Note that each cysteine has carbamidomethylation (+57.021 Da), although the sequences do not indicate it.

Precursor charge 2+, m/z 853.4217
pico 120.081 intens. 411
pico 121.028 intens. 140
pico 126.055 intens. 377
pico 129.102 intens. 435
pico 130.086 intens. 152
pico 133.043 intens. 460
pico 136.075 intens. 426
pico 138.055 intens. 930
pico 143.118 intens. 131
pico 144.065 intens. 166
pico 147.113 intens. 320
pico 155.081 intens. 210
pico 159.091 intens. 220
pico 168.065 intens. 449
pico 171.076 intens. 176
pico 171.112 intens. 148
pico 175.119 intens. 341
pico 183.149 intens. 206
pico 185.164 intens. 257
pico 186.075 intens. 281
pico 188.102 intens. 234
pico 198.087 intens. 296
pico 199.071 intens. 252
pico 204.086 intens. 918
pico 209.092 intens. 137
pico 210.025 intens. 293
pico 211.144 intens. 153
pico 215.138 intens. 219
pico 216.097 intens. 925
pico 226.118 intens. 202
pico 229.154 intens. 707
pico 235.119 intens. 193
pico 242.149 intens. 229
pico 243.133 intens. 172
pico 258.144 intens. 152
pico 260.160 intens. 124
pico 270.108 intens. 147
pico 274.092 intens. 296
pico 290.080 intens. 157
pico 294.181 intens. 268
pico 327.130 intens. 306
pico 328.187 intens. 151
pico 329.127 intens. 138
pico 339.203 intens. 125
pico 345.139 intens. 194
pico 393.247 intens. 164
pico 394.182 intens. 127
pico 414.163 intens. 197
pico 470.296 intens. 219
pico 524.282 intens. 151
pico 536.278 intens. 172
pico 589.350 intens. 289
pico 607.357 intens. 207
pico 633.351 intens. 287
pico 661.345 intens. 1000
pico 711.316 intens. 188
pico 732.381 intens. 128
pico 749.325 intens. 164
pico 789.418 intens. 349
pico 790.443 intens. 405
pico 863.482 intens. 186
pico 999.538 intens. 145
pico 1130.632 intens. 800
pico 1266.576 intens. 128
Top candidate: NTECAPGLGAQHPLQL
Estimated confidence: fairly high, 90%
Lower-ranked matches: none in contention
Mods: only the fixed ones
Chemical formula: C72H116N22O24S
Theoretical neutral mass: 1704.8254 Da
Precursor mass error: +2.0 ppm
Matched intensity: 31%
Protein: Tumor necrosis factor receptor superfamily member 11A (TNFRSF11A, Q9Y6Q6)
Position in protein: 130-145
Protein's organism: Homo sapiens
Neutral mass: 1704.829 Da
Residues whose order the peaks leave open: N1-T2, C4-A5, P6-L8, G9-Q11, P13-L14, Q15-L16
Peak identities:
m/z 260.160: y2
m/z 470.296: y4
m/z 607.357: y5
m/z 863.482: y8
m/z 1130.632: y11
m/z 216.097: b2
m/z 345.139: b3
m/z 242.149: y2-H2O
m/z 243.133: y2-NH3
m/z 789.418: y7-NH3
m/z 198.087: b2-H2O
m/z 199.071: b2-NH3
m/z 327.130: b3-H2O
m/z 188.102: a2
m/z 226.118: int. APG
m/z 329.127: int. CAP
m/z 339.203: int. PLQ
m/z 394.182: int. GAQH
m/z 524.282: int. PGLGAQ
m/z 133.043: immonium C(cam)

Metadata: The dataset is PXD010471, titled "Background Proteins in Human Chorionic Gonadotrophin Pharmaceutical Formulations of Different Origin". Sampled organism(s): Homo sapiens. Proteins were proteolysed with trypsin. Setup: Q Exactive, HCD.